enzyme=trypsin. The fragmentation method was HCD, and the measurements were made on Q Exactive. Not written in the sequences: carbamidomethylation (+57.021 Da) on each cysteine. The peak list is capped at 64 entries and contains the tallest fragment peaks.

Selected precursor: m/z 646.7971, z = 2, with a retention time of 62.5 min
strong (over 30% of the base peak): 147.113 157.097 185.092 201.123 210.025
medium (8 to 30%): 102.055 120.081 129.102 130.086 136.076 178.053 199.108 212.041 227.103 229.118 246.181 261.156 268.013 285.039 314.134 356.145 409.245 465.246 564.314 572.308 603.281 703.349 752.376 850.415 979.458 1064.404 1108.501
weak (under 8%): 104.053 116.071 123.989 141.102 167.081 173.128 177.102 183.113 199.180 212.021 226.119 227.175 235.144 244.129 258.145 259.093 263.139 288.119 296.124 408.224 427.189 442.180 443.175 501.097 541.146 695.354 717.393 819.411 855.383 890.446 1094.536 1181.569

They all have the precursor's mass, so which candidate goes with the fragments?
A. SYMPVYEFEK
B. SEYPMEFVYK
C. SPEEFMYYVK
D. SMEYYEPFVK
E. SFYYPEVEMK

Answer: C

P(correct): 99%
Peak assignments: 157.097: a2, 147.113: y1, 185.092: b2, 136.076: Imm-Y, 129.102: y1-H2O, 120.081: Imm-F, 603.281: y9++, 1108.501: y8, 130.086: y1-NH3, 850.415: y6, 979.458: y7, 572.308: y4, 246.181: y2, 314.134: b3, 102.055: Imm-E, 409.245: y3, 703.349: y5, 356.145: int. PEE, 296.124: b3-H2O, 167.081: b2-H2O, 443.175: b4, 104.053: Imm-M, 442.180: int. FMY